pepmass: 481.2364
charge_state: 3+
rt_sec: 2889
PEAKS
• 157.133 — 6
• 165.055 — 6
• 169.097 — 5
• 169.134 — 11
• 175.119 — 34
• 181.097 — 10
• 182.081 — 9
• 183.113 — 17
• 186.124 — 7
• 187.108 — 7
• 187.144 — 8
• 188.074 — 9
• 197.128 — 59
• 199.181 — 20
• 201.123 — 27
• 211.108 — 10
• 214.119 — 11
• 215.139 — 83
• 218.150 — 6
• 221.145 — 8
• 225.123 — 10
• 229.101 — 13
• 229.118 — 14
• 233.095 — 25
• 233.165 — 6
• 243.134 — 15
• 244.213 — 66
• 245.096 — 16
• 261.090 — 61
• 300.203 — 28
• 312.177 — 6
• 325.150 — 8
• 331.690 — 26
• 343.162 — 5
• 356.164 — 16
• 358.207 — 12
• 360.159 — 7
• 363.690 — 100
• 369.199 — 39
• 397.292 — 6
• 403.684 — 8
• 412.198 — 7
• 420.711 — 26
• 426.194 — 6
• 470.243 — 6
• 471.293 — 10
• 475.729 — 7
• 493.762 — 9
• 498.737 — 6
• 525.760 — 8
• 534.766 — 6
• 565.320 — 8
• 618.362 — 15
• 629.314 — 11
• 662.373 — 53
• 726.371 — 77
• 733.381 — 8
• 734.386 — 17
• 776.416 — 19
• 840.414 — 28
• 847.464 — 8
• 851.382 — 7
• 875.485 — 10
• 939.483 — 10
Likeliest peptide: ELMEVNPM(ox)IGHR [99%]
PTMs: oxidation on M8
Molecular formula: C60H100N18O19S2
Calculated monoisotopic mass: 1440.6854 Da
Error: +1.4 ppm
Backbone bonds with an ion: 9 of 11
Protein: Pyruvate, phosphate dikinase (PPDK, P37213)
Protein positions: 661-672
Measured neutral mass: 1440.687 Da
Labelled peaks: 175.12 [y1]; 312.18 [y2]; 369.20 [y3]; 629.31 [y5]; 726.37 [y6]; 363.69 [y6^2+]; 840.41 [y7]; 420.71 [y7^2+]; 939.48 [y8]; 470.24 [y8^2+]; 534.77 [y9^2+]; 243.13 [b2]; 565.32 [y5-CH4SO]; 662.37 [y6-CH4SO]; 331.69 [y6-CH4SO^2+]; 776.42 [y7-CH4SO]; 412.20 [y7-NH3^2+]; 875.49 [y8-CH4SO]; 525.76 [y9-H2O^2+]; 225.12 [b2-H2O]; 356.16 [b3-H2O]; 215.14 [a2]; 186.12 [internal-VN-CO]; 201.12 [internal-EV-CO]; 211.11 [internal-EV-H2O]; 214.12 [internal-VN]; 229.12 [internal-EV]; 233.10 [internal-ME-CO]; 245.10 [internal-PM(ox)]; 261.09 [internal-ME]; 325.15 [internal-EVN-H2O]; 343.16 [internal-EVN]; 360.16 [internal-MEV]

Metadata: The analysed material came from Entamoeba histolytica HM-1:IMSS. Proteins were proteolysed with trypsin. Instrument for these spectra: Orbitrap Fusion Lumos.